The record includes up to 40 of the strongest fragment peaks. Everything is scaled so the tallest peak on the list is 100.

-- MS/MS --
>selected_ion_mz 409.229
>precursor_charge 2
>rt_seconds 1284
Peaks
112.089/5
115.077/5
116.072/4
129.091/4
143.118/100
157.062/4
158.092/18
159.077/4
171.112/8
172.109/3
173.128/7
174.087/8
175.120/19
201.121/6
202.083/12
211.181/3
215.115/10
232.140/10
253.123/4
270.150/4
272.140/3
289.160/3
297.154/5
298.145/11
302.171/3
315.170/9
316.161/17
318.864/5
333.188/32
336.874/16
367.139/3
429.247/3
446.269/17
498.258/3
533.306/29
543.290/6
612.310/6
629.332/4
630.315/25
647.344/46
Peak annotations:
143.118,a2
647.344,y6
333.188,y3
533.306,y5
630.315,y6-NH3
175.120,y1
158.092,y1-NH3
446.269,y4
316.161,y3-NH3
202.083,NS internal
232.140,y2
215.115,y2-NH3
315.170,y6-H2O++
171.112,b2
174.087,NS-CO internal
173.128,SL-CO internal
201.121,SL internal
629.332,y6-H2O
159.077,TG internal
429.247,y4-NH3
302.171,SLT internal
ID: GINSLTGR (secure, 99%)
PTMs: none | Molecular formula: C33H60N12O12 | Theoretical neutral mass: 816.4454 Da | Share of listed intensity explained: 80% | Backbone bonds with an ion: 6 of 7 | Measured neutral mass: 816.443 Da

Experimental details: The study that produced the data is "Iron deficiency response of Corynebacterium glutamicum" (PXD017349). Material from Corynebacterium glutamicum ATCC 13032 was analysed. Sample conditions: strain: ATCC 13032; genotype: wild type; material: cells; medium: glucose minimal medium; time: late exponential phase; treatment: regular iron; dose: 36 µM iron. Proteolysis: trypsin. The mass spectrometer used for acquisition was TripleTOF 6600.